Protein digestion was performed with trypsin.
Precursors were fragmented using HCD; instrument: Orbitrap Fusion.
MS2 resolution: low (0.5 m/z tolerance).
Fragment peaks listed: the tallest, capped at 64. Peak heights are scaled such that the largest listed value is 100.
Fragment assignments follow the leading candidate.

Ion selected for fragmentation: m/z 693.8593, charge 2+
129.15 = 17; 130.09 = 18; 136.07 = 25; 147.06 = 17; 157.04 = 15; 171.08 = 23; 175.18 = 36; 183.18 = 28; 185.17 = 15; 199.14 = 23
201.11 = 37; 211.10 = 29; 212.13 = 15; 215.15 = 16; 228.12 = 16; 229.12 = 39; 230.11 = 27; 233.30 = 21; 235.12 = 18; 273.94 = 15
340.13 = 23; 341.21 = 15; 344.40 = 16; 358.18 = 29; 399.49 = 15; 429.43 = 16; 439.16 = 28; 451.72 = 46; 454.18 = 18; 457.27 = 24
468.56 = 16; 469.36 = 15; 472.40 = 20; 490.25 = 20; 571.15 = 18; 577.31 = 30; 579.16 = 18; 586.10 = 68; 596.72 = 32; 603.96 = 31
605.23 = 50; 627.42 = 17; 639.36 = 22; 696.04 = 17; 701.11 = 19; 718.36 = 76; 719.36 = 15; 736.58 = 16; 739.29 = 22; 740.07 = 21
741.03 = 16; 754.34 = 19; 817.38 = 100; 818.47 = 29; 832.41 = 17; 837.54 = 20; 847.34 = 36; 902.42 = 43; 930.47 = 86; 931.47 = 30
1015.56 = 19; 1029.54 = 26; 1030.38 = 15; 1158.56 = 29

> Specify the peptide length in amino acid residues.
Length: 12 residues.

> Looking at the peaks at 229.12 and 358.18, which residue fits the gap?
Difference 129.06, in line with glutamate (E) (residue mass 129.04).

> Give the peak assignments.
175.18 y1
490.25 y4
605.23 y5
718.36 y6
817.38 y7
930.47 y8
1029.54 y9
1158.56 y10
229.12 b2
358.18 b3
457.27 b4
157.04 y1-H2O
211.10 b2-H2O
340.13 b3-H2O
439.16 b4-H2O
201.11 a2
719.36 y6 13C
818.47 y7 13C
931.47 y8 13C
1030.38 y9 13C

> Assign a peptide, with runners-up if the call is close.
{"EVEVLVLDEADR": 0.99}

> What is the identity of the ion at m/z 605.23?
m/z 605.23: y5, the last 5 residues (DEADR), charge 1+.

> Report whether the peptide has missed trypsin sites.
Missed cleavages: none.